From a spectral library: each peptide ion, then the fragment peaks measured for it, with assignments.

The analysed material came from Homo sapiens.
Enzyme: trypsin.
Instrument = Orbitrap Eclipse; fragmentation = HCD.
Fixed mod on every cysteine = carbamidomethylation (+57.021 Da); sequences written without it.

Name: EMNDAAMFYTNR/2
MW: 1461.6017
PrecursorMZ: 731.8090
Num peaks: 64
120.080 54 imm F
129.101 43
136.075 110 imm Y
158.093 49 y1-NH3
167.081 324
175.118 257 y1
178.052 81
181.547 78
184.070 47
185.091 287
199.106 45
202.083 47 internal ND-CO
210.024 120
215.084 102
230.076 209 internal ND
233.095 306 a2
243.079 117 b2-H2O
251.120 48 internal MF-CO
258.110 62 internal DAA
261.091 111 b2
272.133 95 y2-NH3
279.116 67 internal MF
283.145 44
284.085 45
289.161 99 y2
301.114 159 internal NDA
312.189 77
356.153 52
357.123 228 b3-H2O
361.126 44
372.153 62 internal NDAA
373.181 118 y3-NH3
387.137 50
390.209 270 y3
426.144 91
444.156 48
455.127 143
472.152 497 b4-H2O
480.156 51
490.158 51 b4
526.165 81
536.248 75 y4-NH3
543.188 250 b5-H2O
544.184 75
553.274 476 y4
582.327 57
597.199 53
614.230 158 b6-H2O
615.218 84
632.246 56
683.312 44 y5-NH3
700.343 760 y5
800.448 46
831.384 999 y6
865.487 144
866.491 242
902.419 949 y7
956.510 52
973.458 421 y8
1050.569 56
1051.574 195
1088.487 279 y9
1150.637 81
1202.521 411 y10
Match confidence: 99%

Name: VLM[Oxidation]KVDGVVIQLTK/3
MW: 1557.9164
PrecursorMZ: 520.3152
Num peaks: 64
120.080 490
129.102 385 y1-H2O
133.085 836
136.075 192
147.112 220 y1
149.044 172
167.054 212
177.111 383
178.053 176
181.558 249
185.164 606 a2
197.128 215
213.159 250 b2
215.141 145
233.164 164
235.108 857
242.148 190
248.160 190 y2
263.102 453
268.166 191
276.139 140
281.049 142
299.062 899
301.061 406
341.221 170 internal VIQ
360.031 121
361.244 180 y3
378.229 208
410.174 221
413.743 127
414.269 217
415.745 295
416.040 286
447.232 234
471.289 118 y4-H2O
472.281 138 y4-NH3
489.304 353 y4
503.304 600
518.270 999
558.816 188
559.305 126
602.386 722 y5
603.380 236
616.326 133
618.345 124
631.354 760
641.878 193
642.367 174
673.890 520 y12^2
695.415 123
701.455 605 y6
702.450 284
730.434 240 y13^2
730.935 265 y13^2+i
731.425 160
755.447 260
756.429 131
759.407 347 b7
778.418 731
826.487 250
858.482 358 b8
957.555 122 b9
972.579 245 y9
1071.603 142
Match confidence: 99%

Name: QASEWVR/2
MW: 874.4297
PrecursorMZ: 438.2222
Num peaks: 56
120.082 142
127.085 47
129.065 104
129.101 315
130.085 95
136.075 214
143.118 61
145.096 51
147.111 176
149.639 57
151.652 50
154.097 352
155.081 307
157.064 58
159.091 179 imm W
170.092 75
172.108 140 a2
175.118 651 y1
181.538 129
181.572 130
182.092 237 b2-H2O
183.077 113 b2-NH3
183.113 73
186.617 56
189.084 131
197.128 75
199.070 93
200.100 61 b2
210.024 239
211.011 187
217.085 124
220.937 65
239.106 69
257.158 66 y2-NH3
258.148 84
267.108 87
270.114 89 b3-NH3
274.188 271 y2
313.185 68
341.192 67
381.151 122
413.215 173
429.218 999 prec-H2O^2
432.883 84
433.209 124
460.267 674 y3
511.248 105
520.236 85
526.296 104
571.300 141 y4-H2O
589.318 206 y4
625.366 111
676.345 758 y5
682.353 115
701.416 127
747.378 205 y6
Match confidence: 99%